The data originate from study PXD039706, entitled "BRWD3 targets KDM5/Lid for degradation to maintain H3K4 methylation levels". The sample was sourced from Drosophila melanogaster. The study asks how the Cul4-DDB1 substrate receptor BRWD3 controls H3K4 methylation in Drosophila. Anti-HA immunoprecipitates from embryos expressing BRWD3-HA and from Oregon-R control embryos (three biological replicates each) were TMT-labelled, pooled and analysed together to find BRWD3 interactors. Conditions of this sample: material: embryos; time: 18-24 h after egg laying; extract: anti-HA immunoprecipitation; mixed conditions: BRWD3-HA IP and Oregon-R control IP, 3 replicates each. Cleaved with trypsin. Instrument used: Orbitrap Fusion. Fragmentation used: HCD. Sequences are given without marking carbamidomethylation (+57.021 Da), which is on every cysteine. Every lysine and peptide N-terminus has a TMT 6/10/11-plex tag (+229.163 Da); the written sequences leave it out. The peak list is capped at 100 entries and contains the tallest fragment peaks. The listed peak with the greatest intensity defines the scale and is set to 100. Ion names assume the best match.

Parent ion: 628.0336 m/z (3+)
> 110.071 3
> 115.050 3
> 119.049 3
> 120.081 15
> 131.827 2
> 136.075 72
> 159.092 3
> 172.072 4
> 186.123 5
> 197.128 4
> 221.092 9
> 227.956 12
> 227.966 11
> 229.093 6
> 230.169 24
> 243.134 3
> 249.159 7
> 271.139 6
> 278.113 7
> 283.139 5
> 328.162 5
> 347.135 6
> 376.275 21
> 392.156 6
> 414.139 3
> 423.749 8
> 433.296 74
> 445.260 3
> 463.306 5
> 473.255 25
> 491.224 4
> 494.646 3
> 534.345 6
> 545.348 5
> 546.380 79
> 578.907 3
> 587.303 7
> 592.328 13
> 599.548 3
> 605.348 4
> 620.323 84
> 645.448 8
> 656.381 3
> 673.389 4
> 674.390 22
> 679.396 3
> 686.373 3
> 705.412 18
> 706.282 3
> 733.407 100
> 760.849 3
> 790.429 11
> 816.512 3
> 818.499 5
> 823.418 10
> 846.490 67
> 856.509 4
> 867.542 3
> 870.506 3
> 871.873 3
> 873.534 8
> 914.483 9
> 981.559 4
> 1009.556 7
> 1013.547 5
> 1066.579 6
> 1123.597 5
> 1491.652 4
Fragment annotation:
| m/z | ion |
|---|---|
| 115.05 | internal-GG |
| 120.08 | immonium F |
| 136.08 | immonium Y |
| 172.07 | internal-GN |
| 221.09 | internal-YG |
| 229.09 | internal-GGN |
| 230.17 | whole tag |
| 271.14 | internal-GNV |
| 278.11 | internal-YGG |
| 328.16 | internal-GGNV |
| 376.28 | y1 |
| 392.16 | internal-YGGN |
| 433.30 | y2 |
| 445.26 | a3 |
| 473.26 | b3 |
| 546.38 | y3 |
| 592.33 | a4 |
| 620.32 | b4 |
| 645.45 | y4 |
| 705.41 | a5 |
| 733.41 | b5 |
| 816.51 | y6 |
| 818.50 | a6 |
| 846.49 | b6 |
| 856.51 | y7-NH3 |
| 873.53 | y7 |
| 981.56 | a7 |
| 1009.56 | b7 |
| 1066.58 | b8 |
| 1123.60 | b9 |
Candidate peptides:
* GGEFILYGGNVLGK, confident, 99%
Modified residues: only the fixed ones | Formula: C82[13C]8H142N18[15N]2O23 | Precursor mass error: +1.3 ppm | Matched intensity: 77% | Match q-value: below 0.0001 | Protein: LD43819p (Dmel\CG1416, Q9V9Q4) | Position in protein: 260-273 | Measured neutral mass: 1881.079 Da | Residues whose order the peaks leave open: G1-E3